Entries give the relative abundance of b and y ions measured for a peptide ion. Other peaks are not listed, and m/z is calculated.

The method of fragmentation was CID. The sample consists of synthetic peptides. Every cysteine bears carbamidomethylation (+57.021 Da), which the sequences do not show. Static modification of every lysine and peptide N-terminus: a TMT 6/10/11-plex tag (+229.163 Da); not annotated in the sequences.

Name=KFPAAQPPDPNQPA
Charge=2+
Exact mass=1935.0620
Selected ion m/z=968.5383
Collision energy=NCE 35
|peak|Mass|INTENSITY|annotation|
|:-:|:-:|:-:|:-:|
|1|526.262|10|y5|
|2|587.428|7|b1|
|3|599.871|1|b7²⁺|
|4|705.911|45|b9²⁺|
|5|734.497|10|b2|
|6|738.342|2|y7|
|7|754.437|2|b10²⁺|
|8|811.459|6|b11²⁺|
|9|835.394|72|y8|
|10|875.488|57|b12²⁺|
|11|902.586|7|b4|
|12|924.014|3|b13²⁺|
|13|973.624|9|b5|
|14|1034.490|1|y10|
|15|1101.682|100|b6|
|16|1198.735|2|b7|
|17|1202.580|4|y12|
|18|1349.648|2|y13|
|19|1410.815|38|b9|
|20|1621.910|2|b11|
|21|1749.969|1|b12|

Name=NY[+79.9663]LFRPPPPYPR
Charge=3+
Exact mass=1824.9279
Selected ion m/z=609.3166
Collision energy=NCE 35
|peak|Mass|INTENSITY|annotation|
|:-:|:-:|:-:|:-:|
|1|272.172|2|y2|
|2|315.174|3|y5²⁺|
|3|344.213|1|b1|
|4|363.700|4|y6²⁺|
|5|412.227|8|y7²⁺|
|6|490.277|6|y8²⁺|
|7|502.252|100|b5²⁺|
|8|532.288|4|y4|
|9|550.778|6|b6²⁺|
|10|563.811|2|y9²⁺|
|11|587.243|8|b2|
|12|599.305|2|b7²⁺|
|13|620.353|1|y10²⁺|
|14|629.341|8|y5|
|15|647.831|2|b8²⁺|
|16|696.357|1|b9²⁺|
|17|700.327|8|b3|
|18|726.393|6|y6|
|19|741.868|1|y11²⁺|
|20|777.889|22|b10²⁺|
|21|823.446|86|y7|
|22|826.415|6|b11²⁺|
|23|847.395|12|b4|
|24|1003.496|4|b5|

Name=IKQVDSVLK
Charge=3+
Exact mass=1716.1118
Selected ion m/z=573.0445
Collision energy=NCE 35
|peak|Mass|INTENSITY|annotation|
|:-:|:-:|:-:|:-:|
|1|343.254|4|b1|
|2|350.760|7|b2²⁺|
|3|376.276|16|y1|
|4|414.789|22|b3²⁺|
|5|464.323|23|b4²⁺|
|6|489.360|25|y2|
|7|509.311|2|y7²⁺|
|8|521.837|100|b5²⁺|
|9|565.353|15|b6²⁺|
|10|588.428|6|y3|
|11|614.887|17|b7²⁺|
|12|671.429|14|b8²⁺|
|13|675.460|59|y4|
|14|687.940|19|y8²⁺|
|15|700.512|3|b2|
|16|790.487|17|y5|
|17|828.571|1|b3|
|18|889.556|4|y6|
|19|1017.614|2|y7|
|20|1042.666|3|b5|

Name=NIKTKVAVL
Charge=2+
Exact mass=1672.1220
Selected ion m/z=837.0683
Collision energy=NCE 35
|peak|Mass|INTENSITY|annotation|
|:-:|:-:|:-:|:-:|
|1|344.213|5|b1|
|2|457.297|3|b2|
|3|458.305|1|b4²⁺|
|4|608.923|3|y7²⁺|
|5|636.934|31|b5²⁺|
|6|665.465|5|y8²⁺|
|7|686.468|46|b6²⁺|
|8|721.987|100|b7²⁺|
|9|758.534|19|y5|
|10|771.521|88|b8²⁺|
|11|814.555|14|b3|
|12|859.581|7|y6|
|13|915.603|4|b4|
|14|1216.839|8|y7|
|15|1329.923|4|y8|

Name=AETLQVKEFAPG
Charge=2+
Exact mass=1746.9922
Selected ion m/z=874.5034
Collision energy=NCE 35
|peak|Mass|INTENSITY|annotation|
|:-:|:-:|:-:|:-:|
|1|301.207|1|b1|
|2|430.250|2|b2|
|3|531.298|1|b3|
|4|614.887|5|b7²⁺|
|5|644.382|4|b4|
|6|679.408|17|b8²⁺|
|7|752.942|43|b9²⁺|
|8|772.440|4|b5|
|9|788.461|100|b10²⁺|
|10|836.987|1|b11²⁺|
|11|976.567|1|y7|
|12|1104.625|1|y8|
|13|1318.757|1|y10|

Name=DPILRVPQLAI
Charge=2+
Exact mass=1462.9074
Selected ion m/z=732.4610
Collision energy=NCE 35
|peak|Mass|INTENSITY|annotation|
|:-:|:-:|:-:|:-:|
|1|345.197|54|b1|
|2|398.756|1|y7²⁺|
|3|412.763|5|b5²⁺|
|4|442.250|1|b2|
|5|462.297|3|b6²⁺|
|6|510.824|2|b7²⁺|
|7|541.334|6|y5|
|8|555.334|6|b3|
|9|574.853|22|b8²⁺|
|10|631.395|32|b9²⁺|
|11|640.403|5|y6|
|12|666.914|62|b10²⁺|
|13|668.418|11|b4|
|14|796.504|6|y7|
|15|824.519|7|b5|
|16|909.588|5|y8|
|17|923.588|9|b6|
|18|1022.672|1|y9|
|19|1119.725|100|y10|
|20|1148.699|2|b8|
|21|1261.783|2|b9|

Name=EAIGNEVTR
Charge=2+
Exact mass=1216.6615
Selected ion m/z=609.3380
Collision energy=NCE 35
|peak|Mass|INTENSITY|annotation|
|:-:|:-:|:-:|:-:|
|1|175.119|6|y1|
|2|276.167|4|y2|
|3|359.213|45|b1|
|4|375.235|41|y3|
|5|430.250|46|b2|
|6|504.278|7|y4|
|7|543.334|50|b3|
|8|618.321|6|y5|
|9|675.342|49|y6|
|10|714.398|29|b5|
|11|788.426|34|y7|
|12|843.441|100|b6|
|13|859.463|70|y8|
|14|942.509|47|b7|
|15|1043.557|29|b8|

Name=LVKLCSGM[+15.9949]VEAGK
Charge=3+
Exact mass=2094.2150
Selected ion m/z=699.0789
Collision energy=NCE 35
|peak|Mass|INTENSITY|annotation|
|:-:|:-:|:-:|:-:|
|1|433.297|67|y2|
|2|504.334|100|y3|
|3|536.851|67|b5²⁺|
|4|633.377|67|y4|
|5|648.828|67|y10²⁺|
|6|682.396|67|b8²⁺|
|7|731.930|33|b9²⁺|
|8|732.445|67|y5|
|9|796.451|100|b10²⁺|
|10|876.991|33|y12²⁺|

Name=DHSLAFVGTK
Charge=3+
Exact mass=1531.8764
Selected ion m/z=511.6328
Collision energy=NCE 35
|peak|Mass|INTENSITY|annotation|
|:-:|:-:|:-:|:-:|
|1|239.165|1|y2²⁺|
|2|285.148|1|b3²⁺|
|3|341.690|6|b4²⁺|
|4|376.276|20|y1|
|5|377.208|46|b5²⁺|
|6|390.744|4|y5²⁺|
|7|426.263|1|y6²⁺|
|8|450.742|70|b6²⁺|
|9|477.323|22|y2|
|10|482.256|1|b2|
|11|482.805|4|y7²⁺|
|12|500.277|100|b7²⁺|
|13|528.787|40|b8²⁺|
|14|534.345|81|y3|
|15|569.288|2|b3|
|16|579.311|23|b9²⁺|
|17|594.851|2|y9²⁺|
|18|633.413|15|y4|
|19|682.372|3|b4|
|20|753.409|8|b5|
|21|780.482|5|y5|
|22|851.519|2|y6|
|23|900.478|4|b6|
|24|999.546|1|b7|

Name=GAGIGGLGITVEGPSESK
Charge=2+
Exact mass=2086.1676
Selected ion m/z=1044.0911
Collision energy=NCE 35
|peak|Mass|INTENSITY|annotation|
|:-:|:-:|:-:|:-:|
|1|358.229|8|b2|
|2|376.276|8|y1|
|3|415.250|15|b3|
|4|463.308|24|y2|
|5|528.334|20|b4|
|6|585.356|14|b5|
|7|592.350|6|y3|
|8|642.377|22|b6|
|9|679.382|3|y4|
|10|755.461|27|b7|
|11|776.435|24|y5|
|12|812.483|31|b8|
|13|833.457|100|y6|
|14|925.567|42|b9|
|15|962.499|43|y7|
|16|1026.615|25|b10|
|17|1061.568|16|y8|
|18|1125.683|19|b11|
|19|1162.615|49|y9|
|20|1254.725|64|b12|
|21|1275.699|9|y10|
|22|1311.747|13|b13|
|23|1332.721|36|y11|
|24|1445.805|7|y12|
|25|1495.832|3|b15|
|26|1502.826|11|y13|
|27|1559.848|28|y14|
|28|1624.874|14|b16|
|29|1672.932|3|y15|
|30|1711.906|7|b17|
|31|1729.953|10|y16|
|32|1800.990|2|y17|

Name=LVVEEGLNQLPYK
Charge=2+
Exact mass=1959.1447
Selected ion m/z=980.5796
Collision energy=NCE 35
|peak|Mass|INTENSITY|annotation|
|:-:|:-:|:-:|:-:|
|1|343.254|9|b1|
|2|376.276|13|y1|
|3|442.323|12|b2|
|4|539.339|4|y2|
|5|541.391|12|b3|
|6|636.392|100|y3|
|7|670.434|14|b4|
|8|749.476|21|y4|
|9|799.476|24|b5|
|10|809.456|1|y12²⁺|
|11|856.498|12|b6|
|12|877.534|7|y5|
|13|969.582|9|b7|
|14|991.577|10|y6|
|15|1083.625|12|b8|
|16|1104.661|5|y7|
|17|1161.683|22|y8|
|18|1211.683|32|b9|
|19|1290.725|9|y9|
|20|1324.767|54|b10|
|21|1419.768|14|y10|
|22|1421.820|1|b11|
|23|1518.837|11|y11|
|24|1584.883|6|b12|
|25|1617.905|7|y12|

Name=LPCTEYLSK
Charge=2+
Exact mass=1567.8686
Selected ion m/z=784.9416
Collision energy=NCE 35
|peak|Mass|INTENSITY|annotation|
|:-:|:-:|:-:|:-:|
|1|343.254|37|b1|
|2|376.276|6|y1|
|3|463.308|16|y2|
|4|576.392|10|y3|
|5|600.338|2|b3|
|6|613.818|13|y8²⁺|
|7|701.385|2|b4|
|8|739.455|18|y4|
|9|830.428|8|b5|
|10|868.498|5|y5|
|11|969.545|8|y6|
|12|993.491|4|b6|
|13|1106.575|6|b7|
|14|1129.576|3|y7|
|15|1193.607|3|b8|
|16|1226.629|100|y8|

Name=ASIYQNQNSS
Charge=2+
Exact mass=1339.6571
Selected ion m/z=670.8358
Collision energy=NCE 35
|peak|Mass|INTENSITY|annotation|
|:-:|:-:|:-:|:-:|
|1|301.207|6|b1|
|2|307.125|12|y3|
|3|388.239|6|b2|
|4|435.183|12|y4|
|5|501.323|100|b3|
|6|549.226|50|y5|
|7|664.387|37|b4|
|8|792.445|100|b5|
|9|840.348|56|y7|
|10|906.488|31|b6|
|11|1034.547|62|b7|
|12|1040.464|6|y9|
|13|1148.590|12|b8|

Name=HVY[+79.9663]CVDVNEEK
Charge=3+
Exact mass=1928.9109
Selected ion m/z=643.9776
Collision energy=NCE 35
|peak|Mass|INTENSITY|annotation|
|:-:|:-:|:-:|:-:|
|1|355.167|3|b3²⁺|
|2|367.229|4|b1|
|3|374.706|17|y4²⁺|
|4|376.276|54|y1|
|5|424.240|9|y5²⁺|
|6|435.183|13|b4²⁺|
|7|466.298|4|b2|
|8|481.753|4|y6²⁺|
|9|484.717|9|b5²⁺|
|10|505.318|70|y2|
|11|531.287|2|y7²⁺|
|12|542.230|86|b6²⁺|
|13|591.764|34|b7²⁺|
|14|611.303|4|y8²⁺|
|15|634.361|26|y3|
|16|648.786|11|b8²⁺|
|17|709.327|5|b3|
|18|713.307|100|b9²⁺|
|19|732.818|14|y9²⁺|
|20|748.404|49|y4|
|21|777.828|49|b10²⁺|
|22|847.472|7|y5|
|23|869.358|4|b4|
|24|962.499|6|y6|
|25|968.426|11|b5|
|26|1083.453|16|b6|
|27|1182.522|13|b7|